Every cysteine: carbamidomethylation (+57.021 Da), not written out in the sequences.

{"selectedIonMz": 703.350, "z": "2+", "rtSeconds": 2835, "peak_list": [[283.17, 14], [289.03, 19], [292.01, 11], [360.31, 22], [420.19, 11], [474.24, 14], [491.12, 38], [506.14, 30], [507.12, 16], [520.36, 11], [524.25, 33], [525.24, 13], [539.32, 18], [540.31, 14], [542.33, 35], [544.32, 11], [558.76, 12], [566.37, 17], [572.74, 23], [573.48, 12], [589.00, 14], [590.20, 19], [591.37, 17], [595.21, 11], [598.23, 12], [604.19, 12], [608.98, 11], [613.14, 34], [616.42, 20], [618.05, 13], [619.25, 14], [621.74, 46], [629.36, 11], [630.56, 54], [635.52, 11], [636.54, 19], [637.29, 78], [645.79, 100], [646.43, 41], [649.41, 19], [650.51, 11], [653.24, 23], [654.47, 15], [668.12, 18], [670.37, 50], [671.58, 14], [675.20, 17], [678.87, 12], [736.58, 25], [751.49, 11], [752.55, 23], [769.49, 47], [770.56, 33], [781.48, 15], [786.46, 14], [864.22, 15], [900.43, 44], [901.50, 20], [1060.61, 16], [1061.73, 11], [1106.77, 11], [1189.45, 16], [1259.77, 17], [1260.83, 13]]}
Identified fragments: 506.14 y4, 637.29 y5, 864.22 y7, 645.79 y11 2+, 542.33 b5, 670.37 b6, 769.49 b7, 900.43 b8, 1060.61 b9, 1259.77 b11, 630.56 b11 2+, 619.25 y5-H2O, 283.17 b3-H2O, 524.25 b5-H2O, 751.49 b7-H2O, 901.50 b8 iso1, 1061.73 b9 iso1, 1260.83 b11 iso1
First choice: DGKKLQVMCQAQ (0.99)
Mods: only the fixed ones; Chemical formula: C57H100N18O19S2; Backbone bonds with an ion: 7 of 11; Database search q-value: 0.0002; From protein: Lysine--tRNA ligase, cytoplasmic (krs1, Q9UUE6); Protein positions: 150-161; Neutral mass: 1404.685 Da; Residues the ladder does not order: G2-L5, Q10-A11

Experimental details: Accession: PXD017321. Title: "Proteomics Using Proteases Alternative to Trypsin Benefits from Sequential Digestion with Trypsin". Material from Schizosaccharomyces pombe OY26 was analysed. Sample details: strain: oy26; material: whole cell lysate; extract: in-gel digest with AspN. Digested with Asp-N. Run on LTQ Orbitrap Elite, fragmented with CID. MS2 resolution: low (0.5 m/z tolerance).